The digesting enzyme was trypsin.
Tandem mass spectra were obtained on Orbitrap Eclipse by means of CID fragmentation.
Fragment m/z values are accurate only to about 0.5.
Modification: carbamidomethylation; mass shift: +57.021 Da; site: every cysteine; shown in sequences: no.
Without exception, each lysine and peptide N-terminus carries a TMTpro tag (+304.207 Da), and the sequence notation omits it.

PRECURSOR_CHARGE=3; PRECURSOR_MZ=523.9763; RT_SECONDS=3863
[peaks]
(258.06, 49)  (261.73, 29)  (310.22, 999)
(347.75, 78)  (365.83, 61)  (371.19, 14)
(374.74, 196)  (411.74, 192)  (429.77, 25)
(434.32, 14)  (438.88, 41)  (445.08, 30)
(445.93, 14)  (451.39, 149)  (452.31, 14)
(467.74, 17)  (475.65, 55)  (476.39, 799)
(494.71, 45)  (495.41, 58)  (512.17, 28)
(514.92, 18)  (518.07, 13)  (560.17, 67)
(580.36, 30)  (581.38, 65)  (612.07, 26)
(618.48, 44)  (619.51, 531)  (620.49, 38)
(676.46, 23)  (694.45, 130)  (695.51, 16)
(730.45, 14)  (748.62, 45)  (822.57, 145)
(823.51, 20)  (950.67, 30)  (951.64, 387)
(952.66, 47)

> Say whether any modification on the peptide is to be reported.
None.

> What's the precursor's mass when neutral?
Computed: 1568.907 Da. Method: (m/z − 1.00728) × 3.

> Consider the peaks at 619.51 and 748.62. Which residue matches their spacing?
The distance between the peaks is 129.11, which fits the residue mass of glutamate (E), 129.04.

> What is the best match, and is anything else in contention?
1. EFLQEPAK: 99%

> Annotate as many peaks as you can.
451.39 y1, 261.73 y2^2, 619.51 y3, 310.22 y3^2, 748.62 y4, 374.74 y4^2, 438.88 y5^2, 495.41 y6^2, 434.32 b1, 581.38 b2, 694.45 b3, 822.57 b4, 411.74 b4^2, 951.64 b5, 476.39 b5^2, 365.83 y4-18^2, 676.46 b3-18, 452.31 y1 M+1, 620.49 y3 M+1, 695.51 b3 M+1, 823.51 b4 M+1, 952.66 b5 M+1

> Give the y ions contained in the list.
y1, y2, y3, y4, y5 and y6.

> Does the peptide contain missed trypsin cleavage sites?
No missed sites.

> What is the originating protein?
ATP-dependent zinc metalloprotease FtsH (ftsH, A0A5P2D8G9), residues 190 to 197.

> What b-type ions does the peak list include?
b1, b2, b3, b4 and b5.